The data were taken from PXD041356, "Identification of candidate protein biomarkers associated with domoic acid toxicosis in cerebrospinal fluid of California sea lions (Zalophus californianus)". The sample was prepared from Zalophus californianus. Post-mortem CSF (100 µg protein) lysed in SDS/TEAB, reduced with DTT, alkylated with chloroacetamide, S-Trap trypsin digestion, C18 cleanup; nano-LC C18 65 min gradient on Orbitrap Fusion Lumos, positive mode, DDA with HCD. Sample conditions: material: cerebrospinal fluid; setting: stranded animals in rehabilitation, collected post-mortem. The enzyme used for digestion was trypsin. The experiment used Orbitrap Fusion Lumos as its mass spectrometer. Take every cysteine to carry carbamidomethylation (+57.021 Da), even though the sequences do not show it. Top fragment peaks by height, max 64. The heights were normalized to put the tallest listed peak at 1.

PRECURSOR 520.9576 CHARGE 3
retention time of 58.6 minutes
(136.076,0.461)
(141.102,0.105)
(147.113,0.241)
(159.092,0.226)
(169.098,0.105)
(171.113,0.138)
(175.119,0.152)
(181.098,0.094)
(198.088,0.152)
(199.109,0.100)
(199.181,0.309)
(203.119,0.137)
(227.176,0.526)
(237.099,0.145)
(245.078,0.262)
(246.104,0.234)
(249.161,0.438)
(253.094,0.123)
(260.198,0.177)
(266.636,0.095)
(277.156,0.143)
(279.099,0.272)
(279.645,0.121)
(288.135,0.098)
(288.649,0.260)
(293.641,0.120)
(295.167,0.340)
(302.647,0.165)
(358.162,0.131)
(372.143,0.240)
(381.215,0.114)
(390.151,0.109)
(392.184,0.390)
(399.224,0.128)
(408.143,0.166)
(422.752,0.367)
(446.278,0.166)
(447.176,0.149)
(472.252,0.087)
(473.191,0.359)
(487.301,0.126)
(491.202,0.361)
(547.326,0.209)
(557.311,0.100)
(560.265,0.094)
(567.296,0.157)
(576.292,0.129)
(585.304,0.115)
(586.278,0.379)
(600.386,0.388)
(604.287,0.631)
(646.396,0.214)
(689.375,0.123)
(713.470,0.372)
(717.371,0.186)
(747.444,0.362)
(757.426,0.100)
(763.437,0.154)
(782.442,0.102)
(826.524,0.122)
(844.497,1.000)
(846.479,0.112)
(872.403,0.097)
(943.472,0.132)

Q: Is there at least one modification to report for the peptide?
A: No, there is none to report.

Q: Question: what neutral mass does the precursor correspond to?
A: The expression (m/z − 1.00728) × 3 evaluates to 1559.851 Da.

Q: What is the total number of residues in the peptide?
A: Peptide length = 13 residues.

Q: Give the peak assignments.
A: 147.113 [y1], 159.092 [immonium W], 171.113 [int. PT-CO], 181.098 [int. PT-H2O], 199.109 [int. PT], 199.181 [int. LI-CO], 227.176 [int. LI], 237.099 [b4-H2O²⁺], 246.104 [b4²⁺], 253.094 [b2], 260.198 [y2], 288.135 [int. TW], 293.641 [b5-H2O²⁺], 302.647 [b5²⁺], 372.143 [b3-H2O], 390.151 [b3], 399.224 [int. PTVT], 422.752 [y7²⁺], 446.278 [y3], 473.191 [b4-H2O], 491.202 [b4], 547.326 [y4], 576.292 [a5], 585.304 [int. PTVTW], 586.278 [b5-H2O], 604.287 [b5], 646.396 [y5], 689.375 [a6], 717.371 [b6], 747.444 [y6], 844.497 [y7]

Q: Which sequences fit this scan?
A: HDHTLIPTVTWLK
Est. probability: 0.99

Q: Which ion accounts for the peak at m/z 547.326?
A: For m/z 547.326, the assignment is y4: the last 4 residues (TWLK), charge 1+.